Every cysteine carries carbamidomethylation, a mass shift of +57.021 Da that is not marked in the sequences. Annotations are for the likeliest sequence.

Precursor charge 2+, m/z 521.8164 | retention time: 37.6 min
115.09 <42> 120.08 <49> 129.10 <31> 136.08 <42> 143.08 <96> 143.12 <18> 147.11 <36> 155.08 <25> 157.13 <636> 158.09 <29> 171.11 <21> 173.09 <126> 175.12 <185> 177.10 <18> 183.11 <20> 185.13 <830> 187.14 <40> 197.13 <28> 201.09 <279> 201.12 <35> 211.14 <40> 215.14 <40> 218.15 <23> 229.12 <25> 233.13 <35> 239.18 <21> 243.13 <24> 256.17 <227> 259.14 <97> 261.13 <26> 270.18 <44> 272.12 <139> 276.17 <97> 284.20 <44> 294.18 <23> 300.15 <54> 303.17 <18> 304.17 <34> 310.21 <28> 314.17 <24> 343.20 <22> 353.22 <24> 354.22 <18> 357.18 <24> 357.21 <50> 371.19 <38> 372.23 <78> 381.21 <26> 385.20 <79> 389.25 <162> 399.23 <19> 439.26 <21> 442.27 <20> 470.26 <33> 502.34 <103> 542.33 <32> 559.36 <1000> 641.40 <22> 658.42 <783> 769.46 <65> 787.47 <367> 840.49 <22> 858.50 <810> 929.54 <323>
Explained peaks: 175.12 is y1 +R, 276.17 is y2 +T, 389.25 is y3 +L, 502.34 is y4 +L, 559.36 is y5 +G, 658.42 is y6 +V, 787.47 is y7 +E, 858.50 is y8 +A, 929.54 is y9 +A, 185.13 is b2 +LA, 256.17 is b3 +A, 385.20 is b4 +E, 158.09 is y1-NH3, 259.14 is y2-NH3, 372.23 is y3-NH3, 542.33 is y5-NH3, 641.40 is y6-NH3, 769.46 is y7-H2O, 840.49 is y8-H2O, 157.13 is a2, 357.21 is a4, 115.09 is internal AA-CO, 143.08 is internal AA, 143.12 is internal GL-CO, 171.11 is internal GL, 173.09 is internal AE-CO, 187.14 is internal LT-CO, 197.13 is internal LT-H2O, 201.09 is internal AE, 215.14 is internal LT, 229.12 is internal EV, 270.18 is internal VGL, 272.12 is internal AAE, 284.20 is internal GLL, 300.15 is internal AEV, 357.18 is internal AEVG, 399.23 is internal EVGL
Best hit: LAAEVGLLTR (very high)
Theoretical neutral mass: 1041.6182 Da; Error: +0.0 ppm; Cleavages seen: 9 of 9; Residues the ladder does not order: none

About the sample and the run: The sample: run type: standard. Dissociation method: HCD. No biological sample was used; the peptides were synthesised.